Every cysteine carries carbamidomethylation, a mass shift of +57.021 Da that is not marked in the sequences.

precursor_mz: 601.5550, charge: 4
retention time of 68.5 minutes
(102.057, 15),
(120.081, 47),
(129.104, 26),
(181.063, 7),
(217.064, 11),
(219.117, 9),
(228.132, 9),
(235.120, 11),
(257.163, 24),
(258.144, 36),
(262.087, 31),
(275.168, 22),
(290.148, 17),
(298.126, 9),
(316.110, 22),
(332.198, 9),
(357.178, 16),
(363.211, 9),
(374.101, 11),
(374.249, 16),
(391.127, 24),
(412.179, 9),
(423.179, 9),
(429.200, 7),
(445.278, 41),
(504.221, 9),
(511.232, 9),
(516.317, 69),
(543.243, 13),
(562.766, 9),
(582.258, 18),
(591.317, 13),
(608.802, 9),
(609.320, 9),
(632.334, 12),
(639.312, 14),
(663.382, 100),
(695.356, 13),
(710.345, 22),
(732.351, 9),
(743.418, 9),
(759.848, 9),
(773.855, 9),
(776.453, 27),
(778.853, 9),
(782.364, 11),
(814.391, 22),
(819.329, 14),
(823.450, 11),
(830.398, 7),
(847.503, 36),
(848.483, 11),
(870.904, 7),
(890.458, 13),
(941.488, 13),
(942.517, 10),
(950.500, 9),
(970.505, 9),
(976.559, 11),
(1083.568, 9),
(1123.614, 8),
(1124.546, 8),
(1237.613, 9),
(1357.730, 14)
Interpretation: M(+15.99)NELGEEVKPHFEAIFAAVQK [0.99]
Calculated monoisotopic mass: 2402.1940 Da
Share of listed intensity explained: 65%
Bond coverage: 14 of 20
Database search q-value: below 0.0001
Measured neutral mass: 2402.191 Da
Residues the ladder does not order: M1-N2, G5-E7, P10-H11, A18-V19, Q20-K21
Peak annotations:
- 275.168: y2
- 445.278: y4
- 516.317: y5
- 663.382: y6
- 332.198: y6²⁺
- 776.453: y7
- 847.503: y8
- 976.559: y9
- 1123.614: y10
- 1357.730: y12
- 743.418: y13²⁺
- 950.500: y17²⁺
- 262.087: b2
- 391.127: b3
- 504.221: b4
- 819.329: b7
- 778.853: b13²⁺
- 543.243: b14³⁺
- 870.904: b15²⁺
- 710.345: b19³⁺
- 129.104: y1-H2O
- 258.144: y2-NH3
- 941.488: y17-H2O²⁺
- 374.101: b3-NH3
- 228.132: int(VQ)
- 235.120: int(PH)
- 290.148: int(FAA)
- 357.178: int(NEL)
- 363.211: int(KPH)
- 429.200: int(ELGE)
- 511.232: int(PHFE)
- 120.081: F immonium

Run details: Sample: Cyprinus carpio. Sample details: material: skin mucus; treatment: non-exposed control; group: non-exposed control. The protease used was trypsin. The spectra were recorded on TripleTOF 5600.